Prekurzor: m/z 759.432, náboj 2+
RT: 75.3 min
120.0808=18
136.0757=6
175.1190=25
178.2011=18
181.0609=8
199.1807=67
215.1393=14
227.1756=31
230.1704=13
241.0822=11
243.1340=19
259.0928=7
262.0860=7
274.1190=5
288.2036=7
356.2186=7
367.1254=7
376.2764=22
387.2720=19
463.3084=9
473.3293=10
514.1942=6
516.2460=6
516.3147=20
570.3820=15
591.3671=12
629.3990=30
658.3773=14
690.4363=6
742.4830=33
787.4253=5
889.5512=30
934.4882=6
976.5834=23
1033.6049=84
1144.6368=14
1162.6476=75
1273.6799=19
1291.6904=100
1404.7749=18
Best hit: ILEEGSFLLEVLR
Posterior probability: 0.99
Modifications: none
Chemical formula: C70H116N16O21
Calculated monoisotopic mass: 1516.8501 Da
Matched intensity: 79%
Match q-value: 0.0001
Protein: Cytochrome P450 2F2 (Cyp2f2, P33267)
Measured neutral mass: 1516.849 Da
Order taken from the database: none
Peak assignments:
- 1291.6904: y11
- 1033.6049: y9
- 1162.6476: y10
- 199.1807: a2
- 742.4830: y6
- 227.1756: b2
- 629.3990: y5
- 889.5512: y7
- 175.1190: y1
- 976.5834: y8
- 516.3147: y4
- 387.2720: y3
- 243.1340: internal LE
- 1273.6799: y11-H2O
- 1404.7749: y12
- 120.0808: Imm-F
- 1144.6368: y10-H2O
- 215.1393: internal LE-CO
- 241.0822: internal EE-H2O
- 259.0928: internal EE
- 356.2186: b3
- 288.2036: y2

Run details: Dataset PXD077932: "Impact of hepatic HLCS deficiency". The biological source of the sample is Mus musculus. Conditions of this sample: run type: fraction series; material: liver; genotype: Hlcs floxed; time: 24 h fasted; tmt mix: eGFP-injected control and iCre-injected Hlcs liver knockout; fraction: 4. Proteins were subjected to digestion with trypsin. Run on Orbitrap Fusion Lumos, fragmented with HCD.